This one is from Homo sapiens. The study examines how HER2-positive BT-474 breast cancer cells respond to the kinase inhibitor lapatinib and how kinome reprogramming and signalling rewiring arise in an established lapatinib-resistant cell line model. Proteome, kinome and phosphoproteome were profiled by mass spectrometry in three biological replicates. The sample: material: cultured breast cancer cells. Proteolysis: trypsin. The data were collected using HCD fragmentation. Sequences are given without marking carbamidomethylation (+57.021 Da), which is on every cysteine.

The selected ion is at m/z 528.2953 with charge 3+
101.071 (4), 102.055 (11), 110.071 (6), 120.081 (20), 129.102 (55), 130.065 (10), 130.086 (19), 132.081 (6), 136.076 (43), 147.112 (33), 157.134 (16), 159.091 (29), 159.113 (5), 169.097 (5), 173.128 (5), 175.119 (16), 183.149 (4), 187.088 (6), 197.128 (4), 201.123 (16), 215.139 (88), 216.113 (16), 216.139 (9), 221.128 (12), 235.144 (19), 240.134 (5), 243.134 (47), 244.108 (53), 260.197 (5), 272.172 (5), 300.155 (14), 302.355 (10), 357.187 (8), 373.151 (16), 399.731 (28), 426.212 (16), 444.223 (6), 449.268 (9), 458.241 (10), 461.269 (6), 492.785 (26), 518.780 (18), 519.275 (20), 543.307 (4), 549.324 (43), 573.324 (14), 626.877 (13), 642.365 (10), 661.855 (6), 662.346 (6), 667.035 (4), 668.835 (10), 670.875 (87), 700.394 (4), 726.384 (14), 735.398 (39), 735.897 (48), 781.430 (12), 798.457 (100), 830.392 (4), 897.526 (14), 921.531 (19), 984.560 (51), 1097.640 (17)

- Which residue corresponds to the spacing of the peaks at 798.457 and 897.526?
  Measured gap 99.069 versus residue mass 99.068: a match to valine (V).

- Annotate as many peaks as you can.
  102.055 immonium E
129.102 y1-H2O
130.086 y1-NH3
147.112 y1
159.091 immonium W
173.128 internal-LS-CO
197.128 internal-VP
201.123 internal-LS
215.139 a2
216.113 internal-GW-CO
243.134 b2
244.108 internal-GW
260.197 y2
300.155 b3
373.151 internal-EGW
399.731 y7++
444.223 internal-GWLS
449.268 y8++
492.785 y9++
549.324 y10++
642.365 y11++
662.346 b12++
670.875 y12++
726.384 y13-H2O++
735.398 y13++
735.897 y13++ M+1
781.430 y7-NH3
798.457 y7
897.526 y8
984.560 y9
1097.640 y10

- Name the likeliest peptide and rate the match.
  {"IEGWLSVPNRGNIK": 0.99}

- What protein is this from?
  Rho-associated protein kinase 1 (ROCK1, Q13464), residues 1121 to 1134.